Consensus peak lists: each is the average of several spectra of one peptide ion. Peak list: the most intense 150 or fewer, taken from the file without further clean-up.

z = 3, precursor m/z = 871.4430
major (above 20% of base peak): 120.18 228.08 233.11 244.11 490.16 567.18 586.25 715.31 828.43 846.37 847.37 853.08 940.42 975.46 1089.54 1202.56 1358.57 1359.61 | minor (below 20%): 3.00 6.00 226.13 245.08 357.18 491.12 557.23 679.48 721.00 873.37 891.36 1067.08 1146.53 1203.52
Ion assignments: [(120.18, "F immonium"), (226.13, "y2-H2O"), (233.11, "a2"), (244.11, "y2"), (357.18, "y3"), (557.23, "b5-H2O"), (586.25, "y5"), (846.37, "y7"), (847.37, "y7 iso1"), (940.42, "b8"), (1146.53, "y10"), (1358.57, "y12"), (1359.61, "y12 iso1")]
Proposed peptide: FLLSNLHDWKPDNSVPYNDLPK (prob. 90%)
Mods: none; Formula: C121H178N30O35; Calculated mass: 2611.3071 Da; Explained intensity: 57%; Bond coverage: 7 of 21; Residues whose order the peaks leave open: F1-D8, W9-K10, P11-D12, N13-V15, P16-Y17, N18-D19, P21-K22

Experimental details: The sample was prepared from Zea mays. The peptide ions were fragmented by HCD. Fragment masses are of low resolution, good to about 0.5 m/z.